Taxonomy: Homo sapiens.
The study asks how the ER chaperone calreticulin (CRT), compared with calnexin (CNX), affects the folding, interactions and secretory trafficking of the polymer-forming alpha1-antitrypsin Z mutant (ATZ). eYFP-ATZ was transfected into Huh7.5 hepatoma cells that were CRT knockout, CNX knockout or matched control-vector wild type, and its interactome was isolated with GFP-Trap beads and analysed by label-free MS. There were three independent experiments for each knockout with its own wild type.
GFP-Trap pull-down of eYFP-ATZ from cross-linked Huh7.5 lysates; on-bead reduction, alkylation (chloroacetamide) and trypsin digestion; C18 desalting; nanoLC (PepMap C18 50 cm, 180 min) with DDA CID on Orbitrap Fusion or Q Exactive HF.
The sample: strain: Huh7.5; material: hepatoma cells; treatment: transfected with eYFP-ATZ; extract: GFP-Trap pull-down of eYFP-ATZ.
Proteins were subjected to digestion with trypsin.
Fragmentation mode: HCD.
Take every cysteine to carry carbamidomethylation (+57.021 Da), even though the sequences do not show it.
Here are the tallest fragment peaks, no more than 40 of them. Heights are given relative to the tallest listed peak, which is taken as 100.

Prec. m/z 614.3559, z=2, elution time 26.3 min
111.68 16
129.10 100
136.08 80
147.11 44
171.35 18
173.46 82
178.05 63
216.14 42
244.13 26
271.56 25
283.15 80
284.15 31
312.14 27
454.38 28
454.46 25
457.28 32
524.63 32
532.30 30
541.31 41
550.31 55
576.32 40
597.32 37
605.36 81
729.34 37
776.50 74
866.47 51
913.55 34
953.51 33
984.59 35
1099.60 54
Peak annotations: 147.11 is y1 +K, 776.50 is y7, 913.55 is y8 +H, 457.28 is y8++, 984.59 is y9 +A, 1099.60 is y10 +D, 550.31 is y10++, 244.13 is b2 +KD, 866.47 is b8, 953.51 is b9 +S, 541.31 is b10++ +K, 129.10 is y1-H2O, 312.14 is b6-NH3++, 532.30 is b10-H2O++, 216.14 is a2, 605.36 is precursor-H2O++
Possible sequences: {"KDAHSTLLSKK": 0.99}
Mods: none | Formula: C53H94N16O17 | Theoretical neutral mass: 1226.6983 Da | Precursor mass error: -0.8 ppm | Explained intensity: 56% | Source protein: Protein NipSnap homolog 1 (NIPSNAP1, Q9BPW8) | Residues: 56-66 | Organism: Homo sapiens | Neutral mass: 1226.697 Da | Order taken from the database: S5-L8